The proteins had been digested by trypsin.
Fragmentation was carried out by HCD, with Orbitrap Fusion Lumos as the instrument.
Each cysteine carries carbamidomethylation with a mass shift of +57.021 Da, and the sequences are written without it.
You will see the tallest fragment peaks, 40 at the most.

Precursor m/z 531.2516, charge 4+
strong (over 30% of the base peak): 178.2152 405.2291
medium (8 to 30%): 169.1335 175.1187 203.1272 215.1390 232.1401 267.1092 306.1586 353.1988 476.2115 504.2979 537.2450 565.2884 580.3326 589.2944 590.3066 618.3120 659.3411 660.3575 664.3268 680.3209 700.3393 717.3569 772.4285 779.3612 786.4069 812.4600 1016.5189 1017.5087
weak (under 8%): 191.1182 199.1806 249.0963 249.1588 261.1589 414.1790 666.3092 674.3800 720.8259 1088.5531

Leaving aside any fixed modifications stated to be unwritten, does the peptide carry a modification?
Yes, the peptide has a diglycine remnant of ubiquitin on K5.

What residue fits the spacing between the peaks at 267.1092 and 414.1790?
Gap: 147.0698 | Match: phenylalanine (F) | Residue mass: 147.0684

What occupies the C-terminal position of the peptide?
Residue: arginine (R).

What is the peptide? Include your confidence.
{"EHFEK(+114.04)WGTLTDCVVMR": "99%"}

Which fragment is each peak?
y1 (175.1187) | y2 (306.1586) | y3 (405.2291) | y4 (504.2979) | y5 (664.3268) | y6 (779.3612) | b2 (267.1092) | b3 (414.1790) | b2-H2O (249.0963) | b11-H2O^2+ (720.8259)

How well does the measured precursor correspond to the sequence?
m/z calculated: 531.2516. Resulting error: +0.1 ppm.

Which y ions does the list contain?
y1, y2, y3, y4, y5 and y6.

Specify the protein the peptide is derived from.
Heterogeneous nuclear ribonucleoprotein A3 (HNRNPA3, P51991), residues 53 to 68.

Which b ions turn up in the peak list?
b2 and b3.